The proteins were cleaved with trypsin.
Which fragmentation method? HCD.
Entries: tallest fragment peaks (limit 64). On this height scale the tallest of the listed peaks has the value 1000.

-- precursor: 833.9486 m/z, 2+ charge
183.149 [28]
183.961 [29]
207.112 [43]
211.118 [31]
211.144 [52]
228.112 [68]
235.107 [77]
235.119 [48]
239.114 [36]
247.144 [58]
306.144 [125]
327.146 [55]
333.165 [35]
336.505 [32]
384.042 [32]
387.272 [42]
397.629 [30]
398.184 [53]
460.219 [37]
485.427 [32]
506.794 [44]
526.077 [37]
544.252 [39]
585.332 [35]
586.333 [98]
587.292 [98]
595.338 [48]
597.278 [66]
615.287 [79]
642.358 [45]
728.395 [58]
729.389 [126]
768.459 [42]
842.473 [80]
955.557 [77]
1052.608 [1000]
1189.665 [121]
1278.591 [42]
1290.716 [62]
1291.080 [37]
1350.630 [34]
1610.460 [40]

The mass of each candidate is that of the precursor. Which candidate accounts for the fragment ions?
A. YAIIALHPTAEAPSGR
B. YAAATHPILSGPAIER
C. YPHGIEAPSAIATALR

B, sequence YAAATHPILSGPAIER.

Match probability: 99%
Fragment assignments:
1052.608	y10
729.389	y7
306.144	b3
1189.665	y11
586.333	y11-H2O++
587.292	a6
842.473	y8
615.287	b6
955.557	y9
235.107	b2
597.278	b6-H2O
1290.716	y12
211.144	internal-PI
235.119	internal-HP
595.338	y11++
642.358	y6
207.112	a2
460.219	b5-H2O
239.114	internal-TH
585.332	y5
211.118	internal-TH-CO
183.149	internal-PI-CO